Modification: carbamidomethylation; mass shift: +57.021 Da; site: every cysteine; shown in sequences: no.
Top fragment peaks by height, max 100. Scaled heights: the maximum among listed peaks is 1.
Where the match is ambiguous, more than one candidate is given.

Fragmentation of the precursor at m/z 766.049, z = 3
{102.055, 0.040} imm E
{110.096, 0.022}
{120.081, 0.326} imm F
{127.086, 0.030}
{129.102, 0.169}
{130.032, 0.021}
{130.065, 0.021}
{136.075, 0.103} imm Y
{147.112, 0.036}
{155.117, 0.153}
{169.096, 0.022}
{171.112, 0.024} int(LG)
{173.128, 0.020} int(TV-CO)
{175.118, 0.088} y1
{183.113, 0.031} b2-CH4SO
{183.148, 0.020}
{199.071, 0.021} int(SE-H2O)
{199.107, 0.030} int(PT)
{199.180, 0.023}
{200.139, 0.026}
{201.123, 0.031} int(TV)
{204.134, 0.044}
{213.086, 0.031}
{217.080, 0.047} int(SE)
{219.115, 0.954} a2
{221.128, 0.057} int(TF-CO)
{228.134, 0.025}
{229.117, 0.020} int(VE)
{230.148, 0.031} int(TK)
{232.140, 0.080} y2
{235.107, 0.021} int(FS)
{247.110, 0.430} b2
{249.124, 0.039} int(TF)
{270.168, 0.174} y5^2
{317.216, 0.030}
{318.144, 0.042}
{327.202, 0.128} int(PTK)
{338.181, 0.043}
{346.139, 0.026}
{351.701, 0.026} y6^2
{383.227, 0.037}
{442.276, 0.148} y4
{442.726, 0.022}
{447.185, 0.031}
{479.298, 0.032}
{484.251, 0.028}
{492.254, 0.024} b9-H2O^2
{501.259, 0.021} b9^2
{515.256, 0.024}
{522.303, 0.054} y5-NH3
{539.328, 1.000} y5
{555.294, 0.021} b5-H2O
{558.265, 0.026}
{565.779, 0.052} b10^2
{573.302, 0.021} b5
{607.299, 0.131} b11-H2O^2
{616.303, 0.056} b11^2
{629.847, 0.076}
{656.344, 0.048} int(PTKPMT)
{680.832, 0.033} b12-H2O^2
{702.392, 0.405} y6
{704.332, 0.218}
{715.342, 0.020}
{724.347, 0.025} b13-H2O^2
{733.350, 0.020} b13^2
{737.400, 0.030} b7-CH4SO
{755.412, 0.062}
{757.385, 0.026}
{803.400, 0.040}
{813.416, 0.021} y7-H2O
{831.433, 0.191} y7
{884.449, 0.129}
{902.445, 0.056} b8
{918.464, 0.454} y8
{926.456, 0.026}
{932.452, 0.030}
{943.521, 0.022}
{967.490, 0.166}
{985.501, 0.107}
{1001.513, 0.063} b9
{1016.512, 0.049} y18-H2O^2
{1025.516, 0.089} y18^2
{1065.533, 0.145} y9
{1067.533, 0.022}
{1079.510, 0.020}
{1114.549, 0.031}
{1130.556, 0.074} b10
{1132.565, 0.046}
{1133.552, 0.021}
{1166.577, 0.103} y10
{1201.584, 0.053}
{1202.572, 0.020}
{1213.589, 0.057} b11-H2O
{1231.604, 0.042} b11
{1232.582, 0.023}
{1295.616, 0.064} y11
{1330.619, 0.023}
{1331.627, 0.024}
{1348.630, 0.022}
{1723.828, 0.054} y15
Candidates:
1. M(ox)VPTKPMTVETFSEYPPLGR | 0.99
Mods: oxidation on M1
Formula: C103H162N24O31S2
Matched intensity: 74%
Measured neutral mass: 2295.125 Da
Stretches of unproven order: M1-V2, P3-K5, P6-T8, P17-L18

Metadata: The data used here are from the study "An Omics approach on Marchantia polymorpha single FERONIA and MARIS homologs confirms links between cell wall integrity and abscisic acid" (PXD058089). The sample was prepared from Marchantia polymorpha. Recorded for this sample: run type: fraction series; material: thallus with rhizoids; pooled conditions: Tak-1, Tak-2, Mpfer-1, Mpmri-1; extract: strong cation exchange fractionation; fraction: SCX fraction 7. The digesting enzyme was trypsin. For these measurements the instrument was Q Exactive Plus and fragmentation was done by HCD.